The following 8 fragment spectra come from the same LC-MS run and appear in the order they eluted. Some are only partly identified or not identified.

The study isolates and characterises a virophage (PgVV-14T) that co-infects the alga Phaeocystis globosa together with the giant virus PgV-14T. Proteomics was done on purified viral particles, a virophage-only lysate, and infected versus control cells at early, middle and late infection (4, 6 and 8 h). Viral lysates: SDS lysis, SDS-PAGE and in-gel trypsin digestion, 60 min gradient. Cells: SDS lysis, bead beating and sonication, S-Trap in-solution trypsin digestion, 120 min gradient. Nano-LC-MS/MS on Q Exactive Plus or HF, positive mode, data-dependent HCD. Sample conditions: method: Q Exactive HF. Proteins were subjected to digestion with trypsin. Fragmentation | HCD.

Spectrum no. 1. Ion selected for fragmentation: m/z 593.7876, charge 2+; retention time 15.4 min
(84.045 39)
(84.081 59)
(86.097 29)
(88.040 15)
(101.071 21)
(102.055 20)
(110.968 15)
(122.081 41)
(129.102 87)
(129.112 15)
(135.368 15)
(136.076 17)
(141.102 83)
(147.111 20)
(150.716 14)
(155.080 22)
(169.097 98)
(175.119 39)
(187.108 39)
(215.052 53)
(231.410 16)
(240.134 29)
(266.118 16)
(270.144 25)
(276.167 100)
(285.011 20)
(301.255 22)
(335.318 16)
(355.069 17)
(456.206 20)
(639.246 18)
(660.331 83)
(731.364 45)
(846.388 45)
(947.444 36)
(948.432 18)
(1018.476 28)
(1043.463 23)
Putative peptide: no reliable match

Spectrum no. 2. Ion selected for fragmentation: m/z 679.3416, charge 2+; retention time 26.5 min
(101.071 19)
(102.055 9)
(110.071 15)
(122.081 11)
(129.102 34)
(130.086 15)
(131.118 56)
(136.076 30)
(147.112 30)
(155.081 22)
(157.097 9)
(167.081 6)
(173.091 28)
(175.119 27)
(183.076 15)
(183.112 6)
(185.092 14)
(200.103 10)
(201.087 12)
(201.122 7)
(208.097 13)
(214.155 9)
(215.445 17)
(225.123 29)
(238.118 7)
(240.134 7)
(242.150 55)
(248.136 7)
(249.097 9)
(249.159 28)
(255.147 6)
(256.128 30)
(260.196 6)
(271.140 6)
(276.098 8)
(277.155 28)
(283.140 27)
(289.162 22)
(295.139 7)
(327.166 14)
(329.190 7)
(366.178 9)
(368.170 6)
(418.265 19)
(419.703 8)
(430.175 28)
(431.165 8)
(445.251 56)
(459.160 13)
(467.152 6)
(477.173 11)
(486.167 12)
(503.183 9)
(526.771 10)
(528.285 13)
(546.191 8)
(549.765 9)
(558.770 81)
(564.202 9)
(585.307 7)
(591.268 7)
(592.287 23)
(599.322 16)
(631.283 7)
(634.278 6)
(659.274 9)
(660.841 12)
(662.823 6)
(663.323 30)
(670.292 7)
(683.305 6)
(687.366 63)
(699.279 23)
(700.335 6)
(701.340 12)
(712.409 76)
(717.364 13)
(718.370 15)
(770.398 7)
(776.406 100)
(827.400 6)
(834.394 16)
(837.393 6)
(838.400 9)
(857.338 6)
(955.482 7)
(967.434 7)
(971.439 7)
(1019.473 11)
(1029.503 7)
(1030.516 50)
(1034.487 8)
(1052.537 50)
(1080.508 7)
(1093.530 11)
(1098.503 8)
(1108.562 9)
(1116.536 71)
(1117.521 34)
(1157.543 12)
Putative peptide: LQPGQM[+15.9949]PGDGTIK (strong)
Theoretical neutral mass: 1356.6708 Da | Bonds covered: 7 of 12 | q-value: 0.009 | Protein: RRM domain-containing protein (PANT1444_LOCUS19938, A0A7S0I314)
Explained peaks: 558.770 = y11++ | 1116.536 = y11 | 687.366 = y7 | 242.150 = b2 | 1052.537 = y11-CH4SO | 129.102 = y1-H2O | 147.112 = y1 | 225.123 = b2-NH3 | 430.175 = int(PGQM[+15.9949]) | 283.140 = int(QPG) | 418.265 = y4 | 101.071 = imm Q | 834.394 = y8 | 130.086 = y1-NH3 | 1019.473 = y10 | 526.771 = y11-CH4SO++ | 214.155 = a2 | 549.765 = y11-H2O++ | 1034.487 = b11-CH4SO | 955.482 = y10-CH4SO | 770.398 = y8-CH4SO | 260.196 = y2

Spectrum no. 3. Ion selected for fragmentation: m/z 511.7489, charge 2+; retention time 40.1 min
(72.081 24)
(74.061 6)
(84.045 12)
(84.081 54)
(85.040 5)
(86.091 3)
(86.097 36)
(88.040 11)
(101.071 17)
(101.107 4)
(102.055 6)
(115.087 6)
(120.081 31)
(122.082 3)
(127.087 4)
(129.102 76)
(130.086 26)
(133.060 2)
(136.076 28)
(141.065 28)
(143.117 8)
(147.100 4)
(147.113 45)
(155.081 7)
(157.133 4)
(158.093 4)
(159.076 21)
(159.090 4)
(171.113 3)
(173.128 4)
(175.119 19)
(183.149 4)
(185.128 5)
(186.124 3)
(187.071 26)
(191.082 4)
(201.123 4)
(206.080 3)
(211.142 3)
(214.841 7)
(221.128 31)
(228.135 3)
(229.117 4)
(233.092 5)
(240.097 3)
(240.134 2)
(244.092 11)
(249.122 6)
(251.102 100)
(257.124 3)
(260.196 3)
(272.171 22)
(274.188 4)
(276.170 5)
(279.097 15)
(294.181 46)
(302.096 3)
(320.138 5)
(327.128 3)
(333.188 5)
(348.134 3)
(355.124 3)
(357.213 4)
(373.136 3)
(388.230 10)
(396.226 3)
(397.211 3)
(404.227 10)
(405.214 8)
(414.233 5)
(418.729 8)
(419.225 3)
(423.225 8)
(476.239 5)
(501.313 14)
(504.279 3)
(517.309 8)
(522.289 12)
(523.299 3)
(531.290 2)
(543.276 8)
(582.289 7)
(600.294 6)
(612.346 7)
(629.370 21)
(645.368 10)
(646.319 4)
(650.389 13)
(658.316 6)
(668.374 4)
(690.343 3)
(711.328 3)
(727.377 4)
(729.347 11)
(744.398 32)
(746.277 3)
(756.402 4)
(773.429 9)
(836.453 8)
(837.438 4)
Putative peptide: no peptide assigned

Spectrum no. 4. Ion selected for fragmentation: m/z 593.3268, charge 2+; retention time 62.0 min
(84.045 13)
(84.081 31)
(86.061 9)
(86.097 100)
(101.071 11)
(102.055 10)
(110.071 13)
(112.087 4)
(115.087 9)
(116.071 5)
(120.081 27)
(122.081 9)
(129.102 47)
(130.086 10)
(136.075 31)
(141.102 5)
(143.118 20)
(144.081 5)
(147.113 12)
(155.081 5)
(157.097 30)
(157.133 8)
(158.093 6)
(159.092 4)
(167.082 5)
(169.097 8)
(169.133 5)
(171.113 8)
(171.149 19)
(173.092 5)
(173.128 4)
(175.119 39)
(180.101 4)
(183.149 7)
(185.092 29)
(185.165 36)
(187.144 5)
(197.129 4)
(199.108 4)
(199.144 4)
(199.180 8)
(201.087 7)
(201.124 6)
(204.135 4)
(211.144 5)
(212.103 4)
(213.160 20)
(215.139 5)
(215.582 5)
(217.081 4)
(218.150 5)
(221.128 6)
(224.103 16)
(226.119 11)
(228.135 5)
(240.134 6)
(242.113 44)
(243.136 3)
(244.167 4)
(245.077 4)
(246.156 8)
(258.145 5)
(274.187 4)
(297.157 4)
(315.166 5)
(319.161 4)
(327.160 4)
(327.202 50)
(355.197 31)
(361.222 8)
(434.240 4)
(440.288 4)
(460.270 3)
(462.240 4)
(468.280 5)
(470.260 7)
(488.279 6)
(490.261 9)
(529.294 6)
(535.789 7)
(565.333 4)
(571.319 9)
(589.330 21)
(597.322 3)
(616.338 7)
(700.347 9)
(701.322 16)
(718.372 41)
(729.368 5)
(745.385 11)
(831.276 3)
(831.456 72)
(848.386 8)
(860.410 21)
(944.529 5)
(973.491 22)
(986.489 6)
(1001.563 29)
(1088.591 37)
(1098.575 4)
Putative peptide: VLLDEQAIER (strong)
Theoretical neutral mass: 1184.6401 Da | Bonds covered: 6 of 9 | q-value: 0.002 | Protein: Dynein regulatory complex subunit 2 (PANT1444_LOCUS7831, A0A7S0EGG2)
Explained peaks: 86.097 = imm L/I | 175.119 = y1 | 185.165 = a2 | 973.491 = y8 | 860.410 = y7 | 213.160 = b2 | 84.045 = imm E-H2O | 101.071 = imm Q | 745.385 = y6 | 102.055 = imm E | 616.338 = y5 | 488.279 = y4 | 158.093 = y1-NH3 | 112.087 = imm R-NH3

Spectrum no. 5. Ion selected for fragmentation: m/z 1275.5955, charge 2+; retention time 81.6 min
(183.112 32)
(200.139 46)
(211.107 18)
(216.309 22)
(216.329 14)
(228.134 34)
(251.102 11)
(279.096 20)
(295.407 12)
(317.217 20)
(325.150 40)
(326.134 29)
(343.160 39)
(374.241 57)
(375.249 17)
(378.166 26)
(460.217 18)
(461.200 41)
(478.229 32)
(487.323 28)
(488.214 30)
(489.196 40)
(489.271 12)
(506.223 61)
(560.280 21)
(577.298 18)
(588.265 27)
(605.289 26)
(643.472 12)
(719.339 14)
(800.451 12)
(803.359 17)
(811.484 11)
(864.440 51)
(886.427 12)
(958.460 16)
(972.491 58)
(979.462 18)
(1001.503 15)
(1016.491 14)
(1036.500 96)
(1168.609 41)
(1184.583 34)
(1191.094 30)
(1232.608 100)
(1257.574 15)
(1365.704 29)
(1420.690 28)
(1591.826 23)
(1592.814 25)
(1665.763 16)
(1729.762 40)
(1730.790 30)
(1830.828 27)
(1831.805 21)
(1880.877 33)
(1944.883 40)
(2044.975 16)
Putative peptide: unknown

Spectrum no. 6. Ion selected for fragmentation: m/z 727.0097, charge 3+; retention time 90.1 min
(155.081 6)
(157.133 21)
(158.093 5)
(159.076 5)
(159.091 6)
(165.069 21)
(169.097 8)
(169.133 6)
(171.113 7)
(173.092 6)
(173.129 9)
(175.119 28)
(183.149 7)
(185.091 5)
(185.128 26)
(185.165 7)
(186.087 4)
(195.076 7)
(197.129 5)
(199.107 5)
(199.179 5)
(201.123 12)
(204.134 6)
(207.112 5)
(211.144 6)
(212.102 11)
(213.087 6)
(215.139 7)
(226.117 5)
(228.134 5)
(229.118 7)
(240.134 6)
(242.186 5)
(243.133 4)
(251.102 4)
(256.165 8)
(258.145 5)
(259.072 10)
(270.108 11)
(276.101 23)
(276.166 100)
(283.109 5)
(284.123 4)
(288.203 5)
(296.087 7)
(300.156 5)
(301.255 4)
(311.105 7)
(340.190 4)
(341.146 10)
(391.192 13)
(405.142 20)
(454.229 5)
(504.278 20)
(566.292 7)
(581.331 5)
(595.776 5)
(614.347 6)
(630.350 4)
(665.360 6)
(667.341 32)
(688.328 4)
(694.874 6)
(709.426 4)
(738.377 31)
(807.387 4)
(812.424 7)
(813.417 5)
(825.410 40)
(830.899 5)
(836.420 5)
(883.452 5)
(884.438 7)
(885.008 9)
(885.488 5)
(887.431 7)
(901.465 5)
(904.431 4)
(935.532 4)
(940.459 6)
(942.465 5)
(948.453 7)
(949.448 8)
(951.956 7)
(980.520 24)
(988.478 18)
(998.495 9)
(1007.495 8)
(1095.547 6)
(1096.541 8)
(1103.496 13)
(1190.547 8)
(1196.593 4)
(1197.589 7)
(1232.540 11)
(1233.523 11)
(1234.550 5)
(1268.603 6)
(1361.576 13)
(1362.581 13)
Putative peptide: unassigned

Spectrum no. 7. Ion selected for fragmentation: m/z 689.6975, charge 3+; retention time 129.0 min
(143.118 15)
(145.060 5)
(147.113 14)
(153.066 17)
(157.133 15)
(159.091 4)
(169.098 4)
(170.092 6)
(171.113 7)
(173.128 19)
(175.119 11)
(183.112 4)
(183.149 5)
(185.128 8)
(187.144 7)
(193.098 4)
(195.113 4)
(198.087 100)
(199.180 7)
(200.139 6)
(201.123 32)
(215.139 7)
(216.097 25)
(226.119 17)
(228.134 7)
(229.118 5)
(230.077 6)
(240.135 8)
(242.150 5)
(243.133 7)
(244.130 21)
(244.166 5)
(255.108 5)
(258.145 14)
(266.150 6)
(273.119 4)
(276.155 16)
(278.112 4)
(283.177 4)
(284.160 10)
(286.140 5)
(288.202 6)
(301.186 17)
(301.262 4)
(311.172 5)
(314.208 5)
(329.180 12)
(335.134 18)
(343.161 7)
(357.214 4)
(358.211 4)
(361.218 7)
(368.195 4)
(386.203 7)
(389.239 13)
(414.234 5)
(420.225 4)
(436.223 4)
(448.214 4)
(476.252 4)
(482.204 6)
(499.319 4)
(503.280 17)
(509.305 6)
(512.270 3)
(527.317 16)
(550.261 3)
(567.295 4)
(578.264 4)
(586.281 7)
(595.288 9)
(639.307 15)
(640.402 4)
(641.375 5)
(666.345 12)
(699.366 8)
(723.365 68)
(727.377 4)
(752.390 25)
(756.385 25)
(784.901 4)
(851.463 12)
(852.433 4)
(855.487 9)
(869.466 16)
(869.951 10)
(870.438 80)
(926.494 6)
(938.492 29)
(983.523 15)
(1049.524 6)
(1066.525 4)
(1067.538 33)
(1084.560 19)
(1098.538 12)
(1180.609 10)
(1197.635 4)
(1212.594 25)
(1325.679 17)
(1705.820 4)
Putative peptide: unknown

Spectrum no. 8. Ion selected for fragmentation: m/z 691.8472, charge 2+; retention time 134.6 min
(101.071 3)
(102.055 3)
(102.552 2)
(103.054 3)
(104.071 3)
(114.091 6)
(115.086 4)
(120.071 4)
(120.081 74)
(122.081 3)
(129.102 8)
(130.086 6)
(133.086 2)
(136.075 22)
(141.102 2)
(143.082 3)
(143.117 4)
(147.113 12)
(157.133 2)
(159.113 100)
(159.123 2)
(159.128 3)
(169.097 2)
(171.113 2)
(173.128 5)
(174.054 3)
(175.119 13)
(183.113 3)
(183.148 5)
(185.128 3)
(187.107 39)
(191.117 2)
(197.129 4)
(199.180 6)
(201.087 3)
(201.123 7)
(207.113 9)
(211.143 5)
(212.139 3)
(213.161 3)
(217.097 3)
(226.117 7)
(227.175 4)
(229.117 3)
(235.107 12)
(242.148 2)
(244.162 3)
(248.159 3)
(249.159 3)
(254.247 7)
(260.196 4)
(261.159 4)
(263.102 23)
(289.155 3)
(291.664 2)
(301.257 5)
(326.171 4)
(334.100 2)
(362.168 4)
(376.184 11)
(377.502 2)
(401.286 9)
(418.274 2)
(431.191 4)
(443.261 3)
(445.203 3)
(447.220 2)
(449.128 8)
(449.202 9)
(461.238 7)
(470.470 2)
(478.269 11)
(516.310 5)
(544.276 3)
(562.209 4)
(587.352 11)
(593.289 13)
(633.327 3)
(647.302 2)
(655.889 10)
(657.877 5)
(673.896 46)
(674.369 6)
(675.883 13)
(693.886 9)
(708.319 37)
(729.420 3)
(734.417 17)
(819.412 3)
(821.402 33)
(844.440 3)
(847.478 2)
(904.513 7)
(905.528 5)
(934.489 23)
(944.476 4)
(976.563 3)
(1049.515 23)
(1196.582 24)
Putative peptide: unknown